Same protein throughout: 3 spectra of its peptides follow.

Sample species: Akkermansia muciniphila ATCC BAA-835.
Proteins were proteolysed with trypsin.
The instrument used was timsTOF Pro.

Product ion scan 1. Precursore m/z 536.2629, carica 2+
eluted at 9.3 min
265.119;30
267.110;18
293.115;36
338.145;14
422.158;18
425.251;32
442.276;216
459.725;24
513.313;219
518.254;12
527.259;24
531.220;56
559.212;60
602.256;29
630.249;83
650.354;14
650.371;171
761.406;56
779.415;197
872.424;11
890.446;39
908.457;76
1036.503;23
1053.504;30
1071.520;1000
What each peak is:
mz,ion
1071.52,precursor
513.31,y5
442.28,y4
779.42,y7
650.37,y6
630.25,b5
908.46,y8
559.21,b4
761.41,y7-H2O
531.22,a4
890.45,y8-H2O
293.12,b2
425.25,y4-NH3
265.12,a2
602.26,a5
527.26,precursor-H2O²⁺
267.11,int EH
422.16,b3
338.15,int EHA
Peptide candidates:
1. YEEHAPLGR (99%)

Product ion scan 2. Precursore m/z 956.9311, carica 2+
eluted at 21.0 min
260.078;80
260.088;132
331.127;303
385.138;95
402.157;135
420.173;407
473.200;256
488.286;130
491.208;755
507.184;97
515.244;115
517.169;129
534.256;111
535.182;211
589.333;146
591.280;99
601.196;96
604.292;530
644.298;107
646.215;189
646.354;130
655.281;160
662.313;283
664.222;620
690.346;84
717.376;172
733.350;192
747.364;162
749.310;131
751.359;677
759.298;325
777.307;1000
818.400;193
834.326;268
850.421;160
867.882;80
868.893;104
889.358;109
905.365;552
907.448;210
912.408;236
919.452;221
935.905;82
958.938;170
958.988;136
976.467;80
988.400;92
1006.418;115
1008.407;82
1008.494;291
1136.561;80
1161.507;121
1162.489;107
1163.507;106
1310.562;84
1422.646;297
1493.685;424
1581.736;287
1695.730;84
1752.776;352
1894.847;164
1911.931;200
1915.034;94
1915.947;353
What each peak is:
mz,ion
777.31,b7
491.21,y6
751.36,y8
664.22,b6
905.37,b9
604.29,y7
1493.69,b15
420.17,y5
1752.78,b18
759.30,b7-H2O
1422.65,b14
1008.49,y11
834.33,b8
473.20,y6-H2O
535.18,b5
907.45,y10
733.35,y8-H2O
646.22,b6-H2O
850.42,y9
402.16,y5-H2O
260.09,int SDG
749.31,a7
517.17,b5-H2O
1006.42,b10
1162.49,b12
507.18,a5
988.40,b10-H2O
1695.73,b17
1136.56,y13
Peptide candidates:
1. SC(cam)TGEELGATGVFLASDGAA (99%)

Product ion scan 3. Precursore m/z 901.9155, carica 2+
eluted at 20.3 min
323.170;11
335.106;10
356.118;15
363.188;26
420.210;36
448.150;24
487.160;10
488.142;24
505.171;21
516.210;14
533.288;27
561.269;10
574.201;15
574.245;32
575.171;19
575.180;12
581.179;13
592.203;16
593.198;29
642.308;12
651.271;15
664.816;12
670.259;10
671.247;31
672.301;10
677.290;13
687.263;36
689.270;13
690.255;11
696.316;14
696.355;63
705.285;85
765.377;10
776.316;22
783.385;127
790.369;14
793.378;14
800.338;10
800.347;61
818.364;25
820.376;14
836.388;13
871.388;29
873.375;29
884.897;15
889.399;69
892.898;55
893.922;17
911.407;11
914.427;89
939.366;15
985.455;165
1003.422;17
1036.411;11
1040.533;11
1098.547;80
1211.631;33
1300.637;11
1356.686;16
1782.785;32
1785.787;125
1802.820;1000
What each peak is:
mz,ion
1802.82,precursor
985.46,y9
783.39,y7
914.43,y8
705.29,b7
1098.55,y10
889.40,b9
696.36,y6
800.35,b8-H2O
892.90,precursor-H2O²⁺
420.21,y4
687.26,b7-H2O
1211.63,y11
871.39,b9-H2O
533.29,y5
363.19,y3
818.36,b8
448.15,b4
488.14,b5-NH3
505.17,b5
1003.42,b10-NH3
592.20,b6
574.20,b6-H2O
790.37,a8
677.29,a7
836.39,y16²⁺
575.18,b6-NH3
487.16,b5-H2O
765.38,y7-H2O
Peptide candidates:
1. MSDNGSILAMSYLGSEK (99%)

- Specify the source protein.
  Enoyl-[acyl-carrier-protein] reductase [NADH] (Amuc_1642, B2UM18).

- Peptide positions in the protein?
  MSDNGSILAMSYLGSEK (138-154), YEEHAPLGR (214-222), SCTGEELGATGVFLASDGAA (223-242).

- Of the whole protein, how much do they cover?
  They cover 18% of the protein, 46 of its 260 residues.